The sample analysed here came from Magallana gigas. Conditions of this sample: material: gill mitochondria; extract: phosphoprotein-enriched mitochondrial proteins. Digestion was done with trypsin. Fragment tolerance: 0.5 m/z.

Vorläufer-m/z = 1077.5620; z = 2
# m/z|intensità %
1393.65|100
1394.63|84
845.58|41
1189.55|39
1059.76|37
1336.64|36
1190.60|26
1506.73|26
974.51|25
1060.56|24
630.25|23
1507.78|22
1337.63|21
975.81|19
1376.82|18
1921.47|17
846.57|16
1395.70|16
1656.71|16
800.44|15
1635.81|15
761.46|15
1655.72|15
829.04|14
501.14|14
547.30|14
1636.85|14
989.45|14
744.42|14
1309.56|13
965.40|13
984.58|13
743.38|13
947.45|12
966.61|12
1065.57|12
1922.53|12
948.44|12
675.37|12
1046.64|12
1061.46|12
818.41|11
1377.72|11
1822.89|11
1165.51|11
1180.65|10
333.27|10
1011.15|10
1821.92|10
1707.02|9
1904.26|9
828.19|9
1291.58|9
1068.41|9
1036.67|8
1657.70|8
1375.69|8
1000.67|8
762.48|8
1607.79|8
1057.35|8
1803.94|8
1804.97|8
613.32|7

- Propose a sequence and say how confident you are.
  1) SVNFAEIGFNTEGLQTLVSK	99%

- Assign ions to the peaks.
  333.27 is y3; 547.30 is y5; 675.37 is y6; 845.58 is y8; 974.51 is y9; 1189.55 is y11; 1336.64 is y12; 1393.65 is y13; 1506.73 is y14; 1635.81 is y15; 984.58 is y18++; 761.46 is b7; 965.40 is b9; 1180.65 is b11; 1309.56 is b12; 1607.79 is b15; 1821.92 is b17; 1057.35 is y10-H2O; 1375.69 is y13-H2O; 501.14 is b5-H2O; 630.25 is b6-H2O; 743.38 is b7-H2O; 744.42 is b7-NH3; 800.44 is b8-H2O; 947.45 is b9-H2O; 1291.58 is b12-H2O; 1803.94 is b17-H2O; 818.41 is b8 or y15++; 1068.41 is precursor-H2O++; 762.48 is b7 isotope; 846.57 is y8 isotope; 1190.60 is y11 isotope; 1337.63 is y12 isotope; 1394.63 is y13 isotope; 1507.78 is y14 isotope; 1636.85 is y15 isotope; 1822.89 is b17 isotope

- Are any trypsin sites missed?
  No.